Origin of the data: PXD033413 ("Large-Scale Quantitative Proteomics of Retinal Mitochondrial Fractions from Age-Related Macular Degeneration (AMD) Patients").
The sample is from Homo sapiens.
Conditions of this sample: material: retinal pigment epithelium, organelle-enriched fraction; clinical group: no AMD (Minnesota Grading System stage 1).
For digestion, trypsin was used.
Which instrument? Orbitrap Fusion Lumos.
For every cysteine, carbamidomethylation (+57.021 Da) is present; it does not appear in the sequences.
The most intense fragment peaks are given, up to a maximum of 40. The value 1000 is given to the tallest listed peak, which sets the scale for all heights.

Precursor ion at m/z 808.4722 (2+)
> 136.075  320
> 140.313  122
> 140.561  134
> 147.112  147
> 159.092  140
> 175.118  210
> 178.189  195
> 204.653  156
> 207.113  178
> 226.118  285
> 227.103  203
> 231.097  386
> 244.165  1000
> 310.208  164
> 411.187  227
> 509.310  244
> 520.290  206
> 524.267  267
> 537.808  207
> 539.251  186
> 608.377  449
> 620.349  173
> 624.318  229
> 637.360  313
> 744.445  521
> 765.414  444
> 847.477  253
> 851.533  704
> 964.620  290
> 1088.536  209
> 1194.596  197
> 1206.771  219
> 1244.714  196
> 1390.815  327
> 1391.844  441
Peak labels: {"y_1 +K": 147.11, "y_2 +P": 244.17, "y_8": 851.53, "y_9 +L": 964.62, "y_13": 1390.82, "y_14^2+ +P": 744.45, "b_3 +AGP": 226.12, "b_6 +PSE": 539.25, "b_8 +IL": 765.41, "int. PPSE": 411.19, "int. PLVQA": 509.31, "int. PPSEI": 524.27, "int. PLVQAV": 608.38}
Leading candidate: AGPPSEILPLVQAVPK
Estimated confidence: 90%
Modifications: none | Error: -2.9 ppm | Matched intensity: 51% | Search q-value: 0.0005 | Protein: ATP-binding cassette sub-family C member 10 (ABCC10, Q5T3U5) | Taxon: Homo sapiens | Measured neutral mass: 1614.930 Da | Stretches of unproven order: A1-G2, P4-E6, P9-V14